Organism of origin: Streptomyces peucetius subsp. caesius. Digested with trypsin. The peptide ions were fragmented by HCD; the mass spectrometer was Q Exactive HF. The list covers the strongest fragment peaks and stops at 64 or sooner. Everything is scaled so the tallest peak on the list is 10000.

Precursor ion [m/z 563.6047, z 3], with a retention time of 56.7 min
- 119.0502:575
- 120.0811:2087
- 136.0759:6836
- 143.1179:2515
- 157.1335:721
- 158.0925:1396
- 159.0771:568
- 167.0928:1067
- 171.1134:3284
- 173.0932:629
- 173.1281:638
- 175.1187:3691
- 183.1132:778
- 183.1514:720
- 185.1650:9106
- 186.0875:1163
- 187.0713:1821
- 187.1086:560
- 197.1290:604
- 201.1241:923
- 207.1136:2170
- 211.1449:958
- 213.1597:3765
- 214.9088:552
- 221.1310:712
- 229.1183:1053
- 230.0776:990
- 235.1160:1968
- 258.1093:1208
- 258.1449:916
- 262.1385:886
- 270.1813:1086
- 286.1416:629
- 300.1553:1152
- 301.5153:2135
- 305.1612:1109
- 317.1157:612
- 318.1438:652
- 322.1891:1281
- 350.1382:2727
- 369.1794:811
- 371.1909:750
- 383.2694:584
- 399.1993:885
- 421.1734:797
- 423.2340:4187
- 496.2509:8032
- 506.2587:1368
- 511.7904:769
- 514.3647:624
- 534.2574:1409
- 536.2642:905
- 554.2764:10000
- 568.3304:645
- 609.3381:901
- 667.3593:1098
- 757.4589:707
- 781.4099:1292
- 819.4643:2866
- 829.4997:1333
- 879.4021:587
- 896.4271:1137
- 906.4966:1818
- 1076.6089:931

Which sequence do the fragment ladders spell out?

Charge 3+ and m/z 563.6047 put the neutral mass of the precursor at 1687.792 Da.

y series, C-terminal end first, starting from the mass of water plus a proton (19.018):
y1 175.1187: +156.1009 = R
y2 322.1891: +147.0704 = F
y3 423.2340: +101.0449 = T
y4 554.2764: +131.0424 = M
y5 667.3593: +113.0829 = L/I
y6 781.4099: +114.0506 = N
y7 896.4271: +115.0172 = D
Taking the last y ion from MH+ leaves 792.37 = a gap, not read here

In the b series, reading runs from the N-terminus and begins at a proton (1.007):
b? 350.1382: +349.1309 = tentatively W + Y, order unknown
b? 421.1734: +71.0352 = A
b? 534.2574: +113.0840 = L/I

Given the precursor mass, the b ion at 534.2574 and the y ion at 896.4271 break bonds that are 259.12 apart: tentatively K + M, order unknown

Putting the steps together: [349.1309 Da]AL[259.12 Da]DNLMTFR. This is not a full sequence. Each L may be isoleucine.

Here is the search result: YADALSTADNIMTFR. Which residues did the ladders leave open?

349.1309: YAD, 349.127 by calculation
259.12: STA, 259.117 by calculation
Whole peptide: calculated 1687.788 Da, measured 1687.792.

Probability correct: 99%
Annotation: 120.0811 = Imm-F, 136.0759 = Imm-Y, 158.0925 = y1-NH3, 175.1187 = y1, 207.1136 = a2, 258.1093 = internal-ADA, 300.1553 = internal-DAL, 305.1612 = y2-NH3, 322.1891 = y2, 350.1382 = b3, 371.1909 = internal-ADAL, 421.1734 = b4, 423.2340 = y3, 506.2587 = a5, 534.2574 = b5, 536.2642 = y4-H2O, 554.2764 = y4, 667.3593 = y5, 781.4099 = y6, 879.4021 = y7-NH3, 896.4271 = y7